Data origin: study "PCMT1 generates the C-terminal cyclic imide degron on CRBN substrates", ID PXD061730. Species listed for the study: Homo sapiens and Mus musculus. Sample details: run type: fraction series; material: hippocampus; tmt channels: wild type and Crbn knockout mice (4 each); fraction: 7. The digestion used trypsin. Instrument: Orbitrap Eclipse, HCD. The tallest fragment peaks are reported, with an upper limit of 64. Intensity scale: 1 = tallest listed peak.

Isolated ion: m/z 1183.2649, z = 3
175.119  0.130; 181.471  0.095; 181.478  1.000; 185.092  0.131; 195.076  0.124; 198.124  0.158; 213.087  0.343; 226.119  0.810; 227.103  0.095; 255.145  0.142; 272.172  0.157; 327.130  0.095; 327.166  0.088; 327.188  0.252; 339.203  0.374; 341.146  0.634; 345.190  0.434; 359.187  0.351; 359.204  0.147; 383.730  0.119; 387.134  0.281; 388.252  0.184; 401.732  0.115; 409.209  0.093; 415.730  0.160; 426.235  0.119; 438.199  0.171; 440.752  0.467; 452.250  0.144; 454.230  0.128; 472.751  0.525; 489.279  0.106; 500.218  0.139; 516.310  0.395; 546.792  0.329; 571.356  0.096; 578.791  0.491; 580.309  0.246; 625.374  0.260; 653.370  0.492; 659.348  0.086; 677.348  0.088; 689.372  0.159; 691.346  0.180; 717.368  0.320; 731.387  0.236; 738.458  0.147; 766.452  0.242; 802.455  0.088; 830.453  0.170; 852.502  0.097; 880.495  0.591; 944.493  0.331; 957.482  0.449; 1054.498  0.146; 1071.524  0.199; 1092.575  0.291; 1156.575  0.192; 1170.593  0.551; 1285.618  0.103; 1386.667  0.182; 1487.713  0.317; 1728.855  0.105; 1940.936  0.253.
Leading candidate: (tmtpro)-M(ox)QHLNPDPQLIPDQITTDVNPEC(cam)LVSPR
Conf.: 99%
Other candidates: none
Mods: a TMTpro tag on the N-terminus, oxidation on M1 and carbamidomethylation on C23
Formula: C146[13C]7H248N40[15N]2O50S2
Theoretical neutral mass: 3546.7771 Da
Error: -1.2 ppm
Protein match: Fermitin family homolog 2 (Fermt2, Q8CIB5)
Residues: 498-525
Organism: Mus musculus
Observed mass: 3546.773 Da
Matched peaks: 175.119 (y1); 185.092 (internal-SP); 198.124 (internal-PQ-CO); 213.087 (internal-PD); 226.119 (internal-PQ); 227.103 (internal-PE); 255.145 (y2-NH3); 272.172 (y2); 327.130 (internal-NPD); 339.203 (internal-PQL); 341.146 (internal-DPQ); 359.187 (b3^2); 359.204 (y3); 387.134 (internal-PEC(cam)); 415.730 (b4^2); 438.199 (internal-PDPQ); 452.250 (b1); 454.230 (internal-DPQL); 472.751 (b5^2); 500.218 (internal-PEC(cam)L); 516.310 (b2-CH4SO); 571.356 (y5); 578.791 (b7^2); 580.309 (b2); 653.370 (b3-CH4SO); 689.372 (a3); 691.346 (b9^2); 717.368 (b3); 731.387 (y6); 766.452 (b4-CH4SO); 802.455 (a4); 830.453 (b4); 880.495 (b5-CH4SO); 944.493 (b5); 957.482 (y8); 1054.498 (y9-NH3); 1071.524 (y9); 1092.575 (b7-CH4SO); 1156.575 (b7); 1170.593 (y10); 1285.618 (y11); 1386.667 (y12); 1487.713 (y13); 1728.855 (y15); 1940.936 (y17)